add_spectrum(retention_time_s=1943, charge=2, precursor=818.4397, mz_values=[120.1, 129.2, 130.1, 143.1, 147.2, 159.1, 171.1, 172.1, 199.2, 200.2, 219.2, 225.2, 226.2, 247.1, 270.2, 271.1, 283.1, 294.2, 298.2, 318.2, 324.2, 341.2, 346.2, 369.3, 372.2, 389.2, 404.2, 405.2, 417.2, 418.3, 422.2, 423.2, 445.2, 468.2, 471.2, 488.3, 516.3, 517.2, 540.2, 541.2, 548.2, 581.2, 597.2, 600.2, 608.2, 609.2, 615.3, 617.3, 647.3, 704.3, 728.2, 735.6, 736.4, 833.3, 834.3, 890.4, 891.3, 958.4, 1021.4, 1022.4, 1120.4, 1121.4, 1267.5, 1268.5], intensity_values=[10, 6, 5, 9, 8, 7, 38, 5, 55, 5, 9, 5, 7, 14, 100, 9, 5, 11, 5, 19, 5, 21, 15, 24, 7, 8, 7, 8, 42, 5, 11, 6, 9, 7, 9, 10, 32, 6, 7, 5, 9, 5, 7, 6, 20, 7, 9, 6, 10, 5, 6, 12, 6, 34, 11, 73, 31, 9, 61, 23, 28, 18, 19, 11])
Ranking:
* VVAVFVMGPQWQFK (prob. 0.99)
Formula: C80H118N18O17S | Monoisotopic mass: 1634.8643 Da | Neutral mass: 1634.865 Da
Peak assignments: 120.1 immonium F, 147.2 y1, 159.1 immonium W, 171.1 a2, 199.2 b2, 270.2 b3, 294.2 y2, 341.2 a4, 369.3 b4, 404.2 y3-H2O, 405.2 y3-NH3, 422.2 y3, 488.3 a5, 516.3 b5, 517.2 b5 isotope, 597.2 b6-H2O, 608.2 y4, 609.2 y4 isotope, 615.3 b6, 728.2 b7-H2O, 833.3 y6, 834.3 y6 isotope, 890.4 y7, 891.3 y7 isotope, 1021.4 y8, 1022.4 y8 isotope, 1120.4 y9, 1121.4 y9 isotope, 1267.5 y10, 1268.5 y10 isotope

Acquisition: Species in the dataset: Drosophila melanogaster and Homo sapiens. Nuclear extracts, anti-FLAG agarose immunoprecipitation, S-Trap digestion with trypsin; nanoLC-MS/MS on C18 PepMap column, Orbitrap Fusion, positive mode top-speed DDA with ion-trap CID MS/MS, label free. Experimental condition: strain: S2. The protease used was trypsin. Mass spectrometer used: Orbitrap Fusion. Fragment m/z values are accurate only to about 0.5.